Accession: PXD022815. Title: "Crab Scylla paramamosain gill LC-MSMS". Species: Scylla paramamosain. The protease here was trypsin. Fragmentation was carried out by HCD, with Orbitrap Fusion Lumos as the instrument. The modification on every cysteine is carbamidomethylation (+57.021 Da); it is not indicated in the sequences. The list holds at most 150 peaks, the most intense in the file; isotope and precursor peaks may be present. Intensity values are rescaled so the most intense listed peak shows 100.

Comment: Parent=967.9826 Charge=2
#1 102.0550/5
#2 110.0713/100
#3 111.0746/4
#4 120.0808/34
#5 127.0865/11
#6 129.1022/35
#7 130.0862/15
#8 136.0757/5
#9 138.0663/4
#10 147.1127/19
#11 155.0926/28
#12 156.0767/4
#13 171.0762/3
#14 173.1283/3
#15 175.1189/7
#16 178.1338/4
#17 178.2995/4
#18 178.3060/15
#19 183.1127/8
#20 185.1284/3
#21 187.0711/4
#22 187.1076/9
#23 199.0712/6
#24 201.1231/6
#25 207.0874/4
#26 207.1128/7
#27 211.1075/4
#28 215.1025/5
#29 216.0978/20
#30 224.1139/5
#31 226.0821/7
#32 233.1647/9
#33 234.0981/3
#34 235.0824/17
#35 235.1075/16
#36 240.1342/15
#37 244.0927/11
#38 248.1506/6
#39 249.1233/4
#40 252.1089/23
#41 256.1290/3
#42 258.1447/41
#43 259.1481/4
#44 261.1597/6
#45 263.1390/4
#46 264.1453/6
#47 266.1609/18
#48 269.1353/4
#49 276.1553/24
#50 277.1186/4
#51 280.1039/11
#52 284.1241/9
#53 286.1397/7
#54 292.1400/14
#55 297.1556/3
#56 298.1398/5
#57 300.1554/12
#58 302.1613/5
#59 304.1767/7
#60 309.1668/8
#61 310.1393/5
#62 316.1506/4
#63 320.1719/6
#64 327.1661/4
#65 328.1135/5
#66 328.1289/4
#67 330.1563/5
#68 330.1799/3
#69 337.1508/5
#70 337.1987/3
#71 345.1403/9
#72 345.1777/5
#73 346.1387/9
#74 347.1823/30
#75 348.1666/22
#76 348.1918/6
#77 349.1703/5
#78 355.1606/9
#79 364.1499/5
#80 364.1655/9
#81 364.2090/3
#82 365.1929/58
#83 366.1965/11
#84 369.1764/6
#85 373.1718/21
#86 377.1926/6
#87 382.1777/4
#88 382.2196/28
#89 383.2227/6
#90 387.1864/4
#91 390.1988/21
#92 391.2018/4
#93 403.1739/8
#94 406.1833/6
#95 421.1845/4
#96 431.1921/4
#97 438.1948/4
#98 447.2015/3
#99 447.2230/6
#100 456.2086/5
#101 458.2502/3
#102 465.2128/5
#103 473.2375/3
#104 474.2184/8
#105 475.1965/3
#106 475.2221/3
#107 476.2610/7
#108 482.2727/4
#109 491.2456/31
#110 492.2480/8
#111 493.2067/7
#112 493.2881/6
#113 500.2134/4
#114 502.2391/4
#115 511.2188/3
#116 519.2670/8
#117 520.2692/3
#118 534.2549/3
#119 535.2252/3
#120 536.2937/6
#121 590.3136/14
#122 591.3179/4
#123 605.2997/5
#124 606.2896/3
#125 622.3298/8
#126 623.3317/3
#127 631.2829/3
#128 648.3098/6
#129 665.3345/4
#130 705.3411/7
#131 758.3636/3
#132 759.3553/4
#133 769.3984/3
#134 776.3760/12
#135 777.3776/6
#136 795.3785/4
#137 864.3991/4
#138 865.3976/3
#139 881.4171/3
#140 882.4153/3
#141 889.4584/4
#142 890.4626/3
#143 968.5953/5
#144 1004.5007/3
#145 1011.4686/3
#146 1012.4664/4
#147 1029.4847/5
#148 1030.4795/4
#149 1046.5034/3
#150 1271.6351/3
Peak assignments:
immonium H	110.0713
b3	365.1929
y2-H2O	258.1447
y1-H2O	129.1022
immonium F	120.0808
y4	491.2456
b3-H2O	347.1823
y2	276.1553
int. NH	252.1089
b3-NH3	348.1666
y3	390.1988
y3-NH3	373.1718
int. TN	216.0978
y1	147.1127
int. FS	235.1075
y1-NH3	130.0862
y5	590.3136
int. IAD	300.1554
y7	776.3760
b3 isotope	366.1965
int. NE	244.0927
int. EFS-H2O	346.1387
int. FI-CO	233.1647
int. TNE	345.1403
int. FSF-H2O	364.1655
int. DV-CO	187.1076
y4 isotope	492.2480
int. HK(carb)	309.1668
b4-NH3	519.2670
y4-NH3	474.2184
int. VT-H2O	183.1127
int. FS-CO	207.1128
y6	705.3411
int. ADV	286.1397
int. NE-H2O	226.0821
b5-NH3	648.3098
int. VT	201.1231
int. FI	261.1597
b4	536.2937
y7 isotope	777.3776
int. SFI	348.1918
int. FIAD	447.2230
int. DVT-H2O	298.1398
int. EFS	364.1499
b3-NH3 isotope	349.1703
int. DV	215.1025
b8-NH3	1029.4847
int. NH-CO	224.1139
immonium E	102.0550
immonium H isotope	111.0746
y3 isotope	391.2018
y8	889.4584
int. ADVT	387.1864
int. DVT	316.1506
int. EF	277.1186
y2-H2O isotope	259.1481
y7-NH3	759.3553
b5	665.3345
int. FSF	382.1777
int. AD	187.0711
y5 isotope	591.3179
b2-NH3	211.1075
int. EF-CO	249.1233
b6-NH3	795.3785
b8-NH3 isotope	1030.4795
y8 isotope	890.4626
b4-NH3 isotope	520.2692
int. EFSF	511.2188
y4-H2O	473.2375
int. VT-CO	173.1283
a3	337.1987
int. IA	185.1284
int. SFI-H2O	330.1799
b8	1046.5034
y7-H2O	758.3636
y4-NH3 isotope	475.2221
Proposed peptide: LNHK(carb)EFSFIADVTNEK (high, 85%); else another sequence or form (very low, 15%)
PTMs: carbamylation on K4; Formula: C86H131N23O28; Calculated mass: 1933.9534 Da; Precursor error: -1.4 ppm; Share of listed intensity explained: 65%; Bonds covered: 11 of 15; Protein match: Tyrosinase copper-binding domain-containing protein (O3P69_015327, A0AAW0T6A2); Taxon: Scylla paramamosain; Precursor neutral mass: 1933.951 Da